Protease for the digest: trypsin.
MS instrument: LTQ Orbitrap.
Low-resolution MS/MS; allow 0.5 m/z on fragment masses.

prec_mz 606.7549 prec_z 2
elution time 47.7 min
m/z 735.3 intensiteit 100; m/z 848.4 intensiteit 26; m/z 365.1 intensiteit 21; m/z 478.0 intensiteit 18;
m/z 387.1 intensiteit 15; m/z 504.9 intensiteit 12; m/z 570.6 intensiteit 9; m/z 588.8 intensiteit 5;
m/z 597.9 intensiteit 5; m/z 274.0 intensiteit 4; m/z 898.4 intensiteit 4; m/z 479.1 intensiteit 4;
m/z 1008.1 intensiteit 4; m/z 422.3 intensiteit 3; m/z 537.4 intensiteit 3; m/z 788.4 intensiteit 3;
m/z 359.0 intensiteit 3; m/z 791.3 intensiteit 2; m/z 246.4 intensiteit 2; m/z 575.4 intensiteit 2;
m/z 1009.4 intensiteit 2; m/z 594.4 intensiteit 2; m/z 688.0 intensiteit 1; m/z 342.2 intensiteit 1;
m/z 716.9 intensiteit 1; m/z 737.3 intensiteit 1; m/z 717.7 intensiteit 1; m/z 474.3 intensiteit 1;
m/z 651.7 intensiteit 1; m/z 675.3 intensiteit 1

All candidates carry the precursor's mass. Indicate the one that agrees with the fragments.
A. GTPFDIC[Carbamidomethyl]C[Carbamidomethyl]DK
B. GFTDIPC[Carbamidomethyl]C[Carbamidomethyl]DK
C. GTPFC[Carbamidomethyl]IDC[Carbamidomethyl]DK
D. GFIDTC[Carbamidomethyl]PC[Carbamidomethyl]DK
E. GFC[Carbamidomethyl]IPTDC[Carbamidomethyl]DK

Final answer: E, GFC[Carbamidomethyl]IPTDC[Carbamidomethyl]DK. Matched b and y ions by option: 3 for A, 4 for B, 4 for C, 4 for D and 10 for E.

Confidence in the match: 0.99
Fragment annotation:
422.3 y3
537.4 y4
735.3 y6
848.4 y7
504.9 y8++
365.1 b3
478.0 b4
575.4 b5
791.3 b7
597.9 precursor-H2O++
479.1 b4 M+1